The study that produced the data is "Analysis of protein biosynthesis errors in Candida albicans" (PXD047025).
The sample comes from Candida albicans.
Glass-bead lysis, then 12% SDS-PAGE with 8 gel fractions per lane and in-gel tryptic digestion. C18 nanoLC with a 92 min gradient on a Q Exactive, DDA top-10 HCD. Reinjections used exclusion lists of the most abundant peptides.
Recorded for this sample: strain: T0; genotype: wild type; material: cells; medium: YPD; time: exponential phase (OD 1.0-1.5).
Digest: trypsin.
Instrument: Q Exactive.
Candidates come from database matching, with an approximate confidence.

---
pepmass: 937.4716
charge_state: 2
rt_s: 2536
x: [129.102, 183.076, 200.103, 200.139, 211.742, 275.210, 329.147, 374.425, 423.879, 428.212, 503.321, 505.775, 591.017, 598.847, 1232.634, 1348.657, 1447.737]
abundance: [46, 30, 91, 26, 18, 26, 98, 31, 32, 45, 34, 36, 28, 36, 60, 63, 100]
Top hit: AQEVVDDVDISAEDIKK (fairly confident, 90%)
Matched intensity: 54%
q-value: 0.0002
Source protein: Asr2p (ASR2, A0A1D8PTU7)
Protein positions: 145-161
Taxon: Candida albicans
Measured neutral mass: 1872.929 Da
Residues the ladder does not order: A1-Q2, V5-D6, D7-E13, D14-I15
Fragment ions: 129.10 [y1-H2O]; 183.08 [b2-NH3]; 200.10 [b2]; 275.21 [y2]; 329.15 [b3]; 428.21 [b4]; 503.32 [y4]; 1232.63 [y11]